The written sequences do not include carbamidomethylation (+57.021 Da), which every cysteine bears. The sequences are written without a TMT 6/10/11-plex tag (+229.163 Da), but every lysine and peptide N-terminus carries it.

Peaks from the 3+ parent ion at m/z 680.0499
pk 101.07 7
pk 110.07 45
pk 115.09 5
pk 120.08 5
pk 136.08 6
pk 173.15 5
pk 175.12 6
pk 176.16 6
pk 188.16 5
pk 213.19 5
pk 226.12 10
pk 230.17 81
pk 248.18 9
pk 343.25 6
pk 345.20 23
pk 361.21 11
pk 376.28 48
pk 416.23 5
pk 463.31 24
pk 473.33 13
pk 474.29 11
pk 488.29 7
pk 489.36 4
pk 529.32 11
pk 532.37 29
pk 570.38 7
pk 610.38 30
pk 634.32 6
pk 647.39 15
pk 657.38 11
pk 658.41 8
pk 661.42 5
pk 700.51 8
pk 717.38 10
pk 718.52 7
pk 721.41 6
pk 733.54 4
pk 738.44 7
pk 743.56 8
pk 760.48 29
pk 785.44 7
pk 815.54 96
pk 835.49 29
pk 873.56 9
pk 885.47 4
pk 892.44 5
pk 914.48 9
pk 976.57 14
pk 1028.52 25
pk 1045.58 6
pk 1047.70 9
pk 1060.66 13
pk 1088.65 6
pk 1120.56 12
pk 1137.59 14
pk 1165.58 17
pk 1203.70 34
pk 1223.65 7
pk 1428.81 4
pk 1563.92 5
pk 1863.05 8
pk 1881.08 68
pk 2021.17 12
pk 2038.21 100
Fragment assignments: y1+ = 376.28; y3+ = 532.37; y4+ = 647.39; y5+ = 760.48; y6+ = 873.56; b1+ = 345.20; b2+ = 416.23; b3+ = 529.32; b4+ = 657.38; b5+ = 785.44; b6+ = 914.48; b7+ = 1028.52; b8+ = 1165.58; a8+ = 1137.59; imm Q = 101.07; imm H = 110.07; cleaved tag = 230.17
Candidates: {"N[Deamidated]ALQQENHIIDGVK": "99%"}
Modified residues: deamidation on N1 | Error: +0.9 ppm | Protein match: SRA stem-loop-interacting RNA-binding protein, mitochondrial (SLIRP, Q9GZT3) | Location: 75-88 | Organism: Homo sapiens | Order taken from the database: G12-V13

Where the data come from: This one is from Homo sapiens. Conditions of this sample: material: esophageal biopsy; multiplexed: Barrett's esophagus, paired adjacent normal and non-Barrett's control biopsies. Proteins were subjected to digestion with trypsin. Instrument used: Q Exactive HF-X. Where isotope peaks gave a fragment's charge, it was converted to its singly charged m/z.